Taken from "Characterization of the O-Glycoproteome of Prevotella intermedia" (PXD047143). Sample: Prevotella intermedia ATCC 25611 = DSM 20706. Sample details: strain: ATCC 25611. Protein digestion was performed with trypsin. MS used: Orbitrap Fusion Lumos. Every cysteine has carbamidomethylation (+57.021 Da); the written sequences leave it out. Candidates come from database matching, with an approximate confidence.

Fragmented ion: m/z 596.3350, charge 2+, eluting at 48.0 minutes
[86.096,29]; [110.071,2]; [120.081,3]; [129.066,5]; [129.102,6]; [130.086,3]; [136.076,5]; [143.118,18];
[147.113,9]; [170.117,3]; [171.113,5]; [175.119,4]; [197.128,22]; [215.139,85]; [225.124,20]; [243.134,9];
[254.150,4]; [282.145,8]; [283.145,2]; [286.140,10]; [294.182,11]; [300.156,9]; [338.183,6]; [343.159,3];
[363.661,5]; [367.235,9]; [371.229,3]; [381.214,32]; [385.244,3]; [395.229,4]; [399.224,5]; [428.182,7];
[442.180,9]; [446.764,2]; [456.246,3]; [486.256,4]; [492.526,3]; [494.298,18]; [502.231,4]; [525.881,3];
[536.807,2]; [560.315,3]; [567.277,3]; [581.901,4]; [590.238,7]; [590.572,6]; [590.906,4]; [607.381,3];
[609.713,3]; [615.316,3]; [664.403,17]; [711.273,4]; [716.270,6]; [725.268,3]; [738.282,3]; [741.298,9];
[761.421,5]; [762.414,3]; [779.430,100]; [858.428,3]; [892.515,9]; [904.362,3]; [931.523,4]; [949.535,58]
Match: EIGLN[Deamidated]GIISFK (very high, 99%)
Modifications: deamidation on N5; Molecular formula: C55H90N12O17; Calculated monoisotopic mass: 1190.6547 Da; Mass error: +0.6 ppm; Matched intensity: 74%; Backbone bonds with an ion: 9 of 10; Order not fixed by the main ion series: E1-I2
Ions assigned: 86.096 (imm L/I); 120.081 (imm F); 129.102 (y1-H2O); 130.086 (y1-NH3); 143.118 (internal IG-CO); 147.113 (y1); 171.113 (internal IG); 215.139 (a2); 225.124 (b2-H2O); 243.134 (b2); 282.145 (b3-H2O); 286.140 (internal GLN[Deamidated]); 294.182 (y2); 300.156 (b3); 343.159 (internal GLN[Deamidated]G); 371.229 (internal GIIS); 381.214 (y3); 395.229 (b4-H2O); 399.224 (internal IGLN[Deamidated]); 446.764 (y8++); 494.298 (y4); 567.277 (b6-H2O); 607.381 (y5); 664.403 (y6); 761.421 (y7-H2O); 779.430 (y7); 892.515 (y8); 931.523 (y9-H2O); 949.535 (y9)